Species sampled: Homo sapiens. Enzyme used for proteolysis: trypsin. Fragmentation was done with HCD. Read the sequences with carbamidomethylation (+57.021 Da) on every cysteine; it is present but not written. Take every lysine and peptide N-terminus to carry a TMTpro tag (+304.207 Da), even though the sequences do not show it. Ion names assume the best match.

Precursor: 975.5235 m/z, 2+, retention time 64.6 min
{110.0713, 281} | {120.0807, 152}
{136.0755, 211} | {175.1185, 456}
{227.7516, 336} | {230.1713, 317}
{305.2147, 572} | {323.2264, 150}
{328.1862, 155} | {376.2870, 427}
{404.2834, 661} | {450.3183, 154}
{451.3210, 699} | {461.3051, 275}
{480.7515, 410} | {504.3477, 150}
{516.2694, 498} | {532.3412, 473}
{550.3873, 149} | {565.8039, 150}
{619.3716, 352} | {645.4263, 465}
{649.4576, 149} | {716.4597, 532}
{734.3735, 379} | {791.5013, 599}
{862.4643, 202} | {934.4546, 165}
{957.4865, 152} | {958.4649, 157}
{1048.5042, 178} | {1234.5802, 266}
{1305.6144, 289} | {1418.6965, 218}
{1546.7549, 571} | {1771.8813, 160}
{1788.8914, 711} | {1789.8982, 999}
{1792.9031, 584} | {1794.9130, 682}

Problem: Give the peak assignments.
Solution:
404.2834  b1
305.2147  whole tag
1546.7549  y15
716.4597  b5
532.3412  b3
645.4263  b4
175.1185  y1
376.2870  a1
734.3735  y7
1305.6144  y12
461.3051  b2
1234.5802  y11
1418.6965  y13
1048.5042  y10
934.4546  y9
504.3477  a3

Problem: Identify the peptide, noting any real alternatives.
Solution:
1. VGALAWNAEQLSSGSR - confident

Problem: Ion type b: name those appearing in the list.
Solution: b1, b2, b3, b4 and b5.